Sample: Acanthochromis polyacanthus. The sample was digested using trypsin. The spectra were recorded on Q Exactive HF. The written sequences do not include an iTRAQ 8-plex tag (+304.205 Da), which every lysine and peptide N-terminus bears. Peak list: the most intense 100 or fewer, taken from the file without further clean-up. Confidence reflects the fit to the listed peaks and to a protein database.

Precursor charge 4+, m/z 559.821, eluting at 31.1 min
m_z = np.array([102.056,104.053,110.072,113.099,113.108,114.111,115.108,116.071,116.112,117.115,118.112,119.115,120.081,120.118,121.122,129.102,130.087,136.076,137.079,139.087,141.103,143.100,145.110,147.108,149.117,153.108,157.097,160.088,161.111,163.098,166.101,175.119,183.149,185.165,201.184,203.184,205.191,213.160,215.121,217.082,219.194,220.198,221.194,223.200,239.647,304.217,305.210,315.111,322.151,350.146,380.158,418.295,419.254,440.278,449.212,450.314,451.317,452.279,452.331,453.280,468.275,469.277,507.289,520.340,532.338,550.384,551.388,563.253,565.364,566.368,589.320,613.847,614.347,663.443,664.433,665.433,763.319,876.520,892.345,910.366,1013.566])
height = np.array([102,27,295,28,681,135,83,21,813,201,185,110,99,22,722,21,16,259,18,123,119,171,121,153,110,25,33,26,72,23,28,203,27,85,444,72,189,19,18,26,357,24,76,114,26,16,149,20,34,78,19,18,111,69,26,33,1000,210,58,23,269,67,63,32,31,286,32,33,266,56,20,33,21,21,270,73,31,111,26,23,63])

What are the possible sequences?
FLVPDHVNMSELVK (confidence 99%)

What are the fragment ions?
451.317 -> y_1 | 550.384 -> y_2 | 440.278 -> y_5^2 | 452.279 -> b_1 | 565.364 -> b_2 | 664.433 -> b_3 | 876.520 -> b_5 | 1013.566 -> b_6 | 507.289 -> b_6^2 | 613.847 -> b_8^2 | 350.146 -> int. PDH | 449.212 -> int. VPDH | 563.253 -> int. PDHVN | 102.056 -> Imm-E | 104.053 -> Imm-M | 110.072 -> Imm-H | 305.210 -> tag ion | 113.108 -> tag reporter | 114.111 -> tag reporter | 115.108 -> tag reporter | 116.112 -> tag reporter | 117.115 -> tag reporter | 118.112 -> tag reporter | 119.115 -> tag reporter | 120.118 -> tag reporter | 121.122 -> tag reporter | 453.280 -> b_1 isotope | 551.388 -> y_2 isotope | 566.368 -> b_2 isotope | 614.347 -> b_8^2 isotope | 665.433 -> b_3 isotope

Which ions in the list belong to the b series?
b1, b2, b3, b5, b6 and b8.